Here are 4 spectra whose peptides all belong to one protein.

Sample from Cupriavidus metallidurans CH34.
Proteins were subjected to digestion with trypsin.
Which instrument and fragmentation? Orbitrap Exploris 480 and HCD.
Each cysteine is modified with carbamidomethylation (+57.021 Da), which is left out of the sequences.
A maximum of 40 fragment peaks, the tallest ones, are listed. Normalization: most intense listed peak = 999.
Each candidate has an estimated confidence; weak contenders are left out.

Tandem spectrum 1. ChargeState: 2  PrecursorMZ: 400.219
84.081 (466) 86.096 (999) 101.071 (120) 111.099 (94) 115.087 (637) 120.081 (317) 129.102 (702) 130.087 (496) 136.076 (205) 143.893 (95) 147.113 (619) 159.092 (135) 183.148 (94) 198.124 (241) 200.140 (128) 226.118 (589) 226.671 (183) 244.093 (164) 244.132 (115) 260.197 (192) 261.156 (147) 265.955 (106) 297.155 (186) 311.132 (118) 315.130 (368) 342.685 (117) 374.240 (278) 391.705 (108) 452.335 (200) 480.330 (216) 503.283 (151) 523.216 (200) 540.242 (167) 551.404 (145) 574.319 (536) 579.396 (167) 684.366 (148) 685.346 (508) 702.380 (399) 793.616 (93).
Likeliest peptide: PQAENLK
ID confidence: 99%
Other possibilities: none found
Labelled peaks:
imm. K-NH3	84.081
imm. L/I	86.096
imm. Q	101.071
y1-H2O	129.102
y1-NH3	130.087
y1	147.113
a2	198.124
b2	226.118
internal EN	244.093
y2	260.197
b3	297.155
internal AEN	315.130
y6-H2O^2+	342.685
y3	374.240
p-NH3^2+	391.705
y4	503.283
b5-NH3	523.216
b5	540.242
y5	574.319
y6-H2O	684.366
y6-NH3	685.346
y6	702.380

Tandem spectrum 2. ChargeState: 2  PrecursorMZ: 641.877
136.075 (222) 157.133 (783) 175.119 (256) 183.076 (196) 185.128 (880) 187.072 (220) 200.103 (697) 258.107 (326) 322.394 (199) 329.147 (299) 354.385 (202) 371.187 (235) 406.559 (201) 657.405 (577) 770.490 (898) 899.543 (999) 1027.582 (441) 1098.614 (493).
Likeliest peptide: ALAQELAQAIVR
ID confidence: 99%
Other possibilities: none found
Labelled peaks:
a2	157.133
y1	175.119
b2	185.128
internal AQ	200.103
internal QE	258.107
internal AQE	329.147
y6	657.405
y7	770.490
y8	899.543
y9	1027.582
y10	1098.614

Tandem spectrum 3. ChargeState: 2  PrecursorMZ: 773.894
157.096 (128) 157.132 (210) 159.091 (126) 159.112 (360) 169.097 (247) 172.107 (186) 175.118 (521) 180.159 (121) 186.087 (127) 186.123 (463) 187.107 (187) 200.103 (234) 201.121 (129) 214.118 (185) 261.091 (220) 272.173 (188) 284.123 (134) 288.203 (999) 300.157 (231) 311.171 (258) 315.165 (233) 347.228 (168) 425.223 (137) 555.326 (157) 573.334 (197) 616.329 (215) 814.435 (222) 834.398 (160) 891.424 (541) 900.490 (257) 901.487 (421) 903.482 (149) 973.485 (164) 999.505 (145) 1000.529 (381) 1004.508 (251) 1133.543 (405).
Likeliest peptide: SVAGVELGW(+31.99)AEAGIR
ID confidence: 90%
Other possibilities: none found
Labelled peaks:
internal GV	157.096
imm. W	159.091
a2	159.112
b2-H2O	169.097
y1	175.118
b2	187.107
y2	288.203
b4	315.165
y6	616.329
y7	834.398
y8	891.424
y9	1004.508
y10	1133.543

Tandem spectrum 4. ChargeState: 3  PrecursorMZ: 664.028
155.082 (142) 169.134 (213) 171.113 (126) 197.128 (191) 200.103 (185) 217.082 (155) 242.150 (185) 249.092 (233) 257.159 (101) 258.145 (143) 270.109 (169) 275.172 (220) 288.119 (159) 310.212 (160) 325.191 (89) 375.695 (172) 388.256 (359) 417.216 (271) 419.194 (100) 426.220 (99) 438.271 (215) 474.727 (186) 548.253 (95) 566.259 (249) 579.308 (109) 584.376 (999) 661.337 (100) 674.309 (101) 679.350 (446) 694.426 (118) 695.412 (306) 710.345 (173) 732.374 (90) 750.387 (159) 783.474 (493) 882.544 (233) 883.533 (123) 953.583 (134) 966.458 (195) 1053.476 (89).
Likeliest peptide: TM(+15.99)LGFIATDAAVAQPVLQK
ID confidence: 99%
Other possibilities: none found
Labelled peaks:
internal PV-CO	169.134
internal LG	171.113
internal PV	197.128
internal AQ	200.103
internal TD	217.082
internal LQ	242.150
b2	249.092
y2-H2O	257.159
y2-NH3	258.145
internal ATD-H2O	270.109
y2	275.172
internal ATD	288.119
internal PVL	310.212
y3	388.256
b4	419.194
internal QPVL	438.271
b5-H2O	548.253
b5	566.259
y5	584.376
b6-H2O	661.337
b6	679.350
y6-NH3	695.412
b7-H2O	732.374
b7	750.387
y7	783.474
y8	882.544
y9	953.583
b9	966.458

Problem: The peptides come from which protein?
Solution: Arginine biosynthesis bifunctional protein ArgJ (argJ, Q1LIN7).

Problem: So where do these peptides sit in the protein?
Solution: PQAENLK (8-14), SVAGVELGWAEAGIR (15-29), TMLGFIATDAAVAQPVLQK (193-211), ALAQELAQAIVR (265-276).

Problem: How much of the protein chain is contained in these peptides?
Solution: 13% of the protein: 53 of 408 residues.